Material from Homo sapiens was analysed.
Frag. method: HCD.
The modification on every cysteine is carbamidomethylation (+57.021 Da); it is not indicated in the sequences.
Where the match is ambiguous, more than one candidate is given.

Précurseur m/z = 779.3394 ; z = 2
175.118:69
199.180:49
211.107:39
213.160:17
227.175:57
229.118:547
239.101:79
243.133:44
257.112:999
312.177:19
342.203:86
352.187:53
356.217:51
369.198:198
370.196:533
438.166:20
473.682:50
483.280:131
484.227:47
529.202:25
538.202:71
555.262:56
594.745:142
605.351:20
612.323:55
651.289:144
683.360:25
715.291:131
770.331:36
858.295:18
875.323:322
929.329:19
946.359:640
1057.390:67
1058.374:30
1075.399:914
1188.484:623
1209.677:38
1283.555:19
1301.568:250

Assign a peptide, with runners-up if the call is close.
[Acetyl]-DVLLEACCADGHR
ID confidence: 0.99

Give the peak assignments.
175.118 → y1
199.180 → int. LL-CO
213.160 → int. VL
227.175 → int. LL
229.118 → a2
239.101 → b2-H2O
243.133 → int. LE
257.112 → b2
312.177 → y2
342.203 → a3
352.187 → b3-H2O
356.217 → int. LLE
369.198 → y3
370.196 → b3
438.166 → y7++
473.682 → y8++
483.280 → b4
484.227 → y4
529.202 → y9-H2O++
538.202 → y9++
555.262 → y5
594.745 → y10++
612.323 → b5
651.289 → y11++
683.360 → b6
715.291 → y6
770.331 → precursor-H2O++
858.295 → y7-NH3
875.323 → y7
929.329 → y8-NH3
946.359 → y8
1057.390 → y9-H2O
1058.374 → y9-NH3
1075.399 → y9
1188.484 → y10
1283.555 → y11-H2O
1301.568 → y11

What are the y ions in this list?
y1, y2, y3, y4, y5, y6, y7, y8, y9, y10 and y11.

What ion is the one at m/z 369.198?
The signal at m/z 369.198 corresponds to y3, namely the last 3 residues (GHR), charge 1+.

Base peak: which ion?
The signal at m/z 257.112 is annotated b2: the first 2 residues (DV), charge 1+.